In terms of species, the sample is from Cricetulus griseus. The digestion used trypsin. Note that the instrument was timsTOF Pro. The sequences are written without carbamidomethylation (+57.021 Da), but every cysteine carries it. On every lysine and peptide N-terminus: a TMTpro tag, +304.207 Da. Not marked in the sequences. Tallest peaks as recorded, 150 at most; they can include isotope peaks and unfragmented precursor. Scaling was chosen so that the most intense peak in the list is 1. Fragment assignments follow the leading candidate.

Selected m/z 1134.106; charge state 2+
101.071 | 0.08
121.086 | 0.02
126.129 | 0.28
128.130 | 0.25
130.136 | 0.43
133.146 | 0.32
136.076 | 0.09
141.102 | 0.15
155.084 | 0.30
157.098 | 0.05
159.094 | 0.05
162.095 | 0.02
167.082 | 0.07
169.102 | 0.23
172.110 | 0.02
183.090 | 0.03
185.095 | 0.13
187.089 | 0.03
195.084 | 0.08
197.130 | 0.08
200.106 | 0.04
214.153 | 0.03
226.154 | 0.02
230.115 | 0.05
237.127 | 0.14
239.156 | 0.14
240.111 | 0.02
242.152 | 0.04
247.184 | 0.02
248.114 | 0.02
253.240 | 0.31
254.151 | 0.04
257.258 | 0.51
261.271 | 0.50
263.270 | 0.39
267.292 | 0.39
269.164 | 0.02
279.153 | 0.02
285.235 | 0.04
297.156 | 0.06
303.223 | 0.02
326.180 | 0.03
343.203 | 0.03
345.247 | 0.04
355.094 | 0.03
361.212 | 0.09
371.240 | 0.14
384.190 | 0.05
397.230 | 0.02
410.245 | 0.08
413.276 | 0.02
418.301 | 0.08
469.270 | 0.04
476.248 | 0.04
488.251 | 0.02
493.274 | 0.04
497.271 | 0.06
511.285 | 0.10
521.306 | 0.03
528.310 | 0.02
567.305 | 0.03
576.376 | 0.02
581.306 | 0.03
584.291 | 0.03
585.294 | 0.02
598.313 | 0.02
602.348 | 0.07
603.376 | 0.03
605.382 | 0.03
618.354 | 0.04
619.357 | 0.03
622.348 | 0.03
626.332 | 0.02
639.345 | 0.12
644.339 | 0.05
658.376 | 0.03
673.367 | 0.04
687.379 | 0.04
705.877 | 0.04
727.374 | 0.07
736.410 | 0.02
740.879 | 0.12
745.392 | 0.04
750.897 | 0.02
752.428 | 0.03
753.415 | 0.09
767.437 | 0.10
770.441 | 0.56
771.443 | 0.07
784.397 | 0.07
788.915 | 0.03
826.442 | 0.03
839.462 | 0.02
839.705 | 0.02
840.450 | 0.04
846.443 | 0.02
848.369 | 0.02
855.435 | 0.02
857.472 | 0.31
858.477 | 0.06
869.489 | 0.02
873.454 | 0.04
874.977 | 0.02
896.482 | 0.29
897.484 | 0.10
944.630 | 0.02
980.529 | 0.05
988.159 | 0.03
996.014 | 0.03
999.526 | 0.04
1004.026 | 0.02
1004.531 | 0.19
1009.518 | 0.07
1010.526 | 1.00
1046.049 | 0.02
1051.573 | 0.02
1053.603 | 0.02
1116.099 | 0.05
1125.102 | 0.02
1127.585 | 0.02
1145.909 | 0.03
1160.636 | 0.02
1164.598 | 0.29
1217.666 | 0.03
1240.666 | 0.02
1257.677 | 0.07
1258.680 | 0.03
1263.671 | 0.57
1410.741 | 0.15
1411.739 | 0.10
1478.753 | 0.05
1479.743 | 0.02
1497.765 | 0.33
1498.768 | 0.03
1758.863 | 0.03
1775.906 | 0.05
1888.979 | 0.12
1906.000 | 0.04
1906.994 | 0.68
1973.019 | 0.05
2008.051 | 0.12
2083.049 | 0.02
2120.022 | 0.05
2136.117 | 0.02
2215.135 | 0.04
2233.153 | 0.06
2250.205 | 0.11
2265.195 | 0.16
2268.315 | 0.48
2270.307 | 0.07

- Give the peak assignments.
  361.212: y3
602.348: y5
770.441: y7
857.472: y8
1004.531: y9
1160.636: y11
1257.677: y12
418.301: b1
767.437: b3
896.482: b4
1010.526: b5
1164.598: b7
1263.671: b8
1410.741: b9
1497.765: b10
1906.994: b14
2008.051: b15
2136.117: b16
242.152: y2-H2O
343.203: y3-H2O
752.428: y7-H2O
753.415: y7-NH3
839.462: y8-H2O
840.450: y8-NH3
1240.666: y12-NH3
1775.906: b13-H2O
1888.979: b14-H2O
576.376: a2
1125.102: precursor-H2O++
157.098: internal-GV
230.115: internal-TQ
254.151: internal-PGV
297.156: internal-PAQ
384.190: internal-SPAQ
488.251: internal-PGVFS
511.285: internal-PAQLT
639.345: internal-PAQLTQ
101.071: imm. Q
136.076: imm. Y
159.094: imm. W
126.129: reporter
128.130: reporter
130.136: reporter
133.146: reporter
771.443: y7 iso1
858.477: y8 iso1
897.484: b4 iso1
1258.680: y12 iso1
1411.739: b9 iso1
1498.768: b10 iso1

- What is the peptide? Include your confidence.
  LWYENPGVFSPAQLTQL, confident, 99%

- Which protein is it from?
  Peroxidasin (Pxdn, G3HBI1), residues 1246 to 1262.